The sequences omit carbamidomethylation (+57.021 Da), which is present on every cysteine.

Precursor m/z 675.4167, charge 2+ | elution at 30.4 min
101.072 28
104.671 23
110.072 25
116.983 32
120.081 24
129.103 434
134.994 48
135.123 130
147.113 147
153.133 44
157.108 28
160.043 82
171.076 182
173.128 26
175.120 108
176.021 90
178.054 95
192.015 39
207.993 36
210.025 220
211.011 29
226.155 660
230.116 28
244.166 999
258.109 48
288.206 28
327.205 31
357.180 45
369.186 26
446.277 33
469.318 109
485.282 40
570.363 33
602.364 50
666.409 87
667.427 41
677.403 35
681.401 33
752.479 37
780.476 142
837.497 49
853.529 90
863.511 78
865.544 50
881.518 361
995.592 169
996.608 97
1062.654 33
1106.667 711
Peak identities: {"147.113": "y1 +K", "244.166": "y2 +P", "469.318": "y4 +PK", "570.363": "y5 +T", "865.544": "y8 +PVV", "485.282": "b4", "681.401": "b6 +PV", "780.476": "b7 +V", "881.518": "b8 +T", "1106.667": "b10 +PK", "602.364": "b11++ +P", "129.103": "y1-H2O", "226.155": "y2-H2O", "863.511": "b8-H2O", "173.128": "a2", "752.479": "a7", "853.529": "a8", "666.409": "precursor-H2O++", "327.205": "internal TPK", "101.072": "imm(Q)"}
Peptide call: LSQRPVVTPKPK [0.99]
Formula: C61H108N18O16
Precursor error: -0.2 ppm
Share of listed intensity explained: 69%
Bonds covered: 6 of 11
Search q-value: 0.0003
Organism: Mus musculus
Residues whose order the peaks leave open: L1-R4, P5-V6, P9-K10

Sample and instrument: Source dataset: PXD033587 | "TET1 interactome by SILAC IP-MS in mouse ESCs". Source organism: Mus musculus. The study asks whether TET1 has catalytic activity-independent functions at bivalent genes in mouse embryonic stem cells by mapping its protein interactome. FLAG-tagged TET1 immunoprecipitates were compared with empty-vector immunoprecipitates by SILAC, in two label-swapped biological replicates. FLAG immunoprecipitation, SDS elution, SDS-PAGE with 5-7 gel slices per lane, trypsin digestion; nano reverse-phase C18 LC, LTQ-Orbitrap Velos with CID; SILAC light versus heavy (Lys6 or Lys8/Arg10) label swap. Sample details: material: embryonic stem cells; silac mix: Tet1 FLAG IP (light) vs empty vector IP (heavy). Proteins were subjected to digestion with trypsin. Which instrument and fragmentation? LTQ Orbitrap Velos and HCD.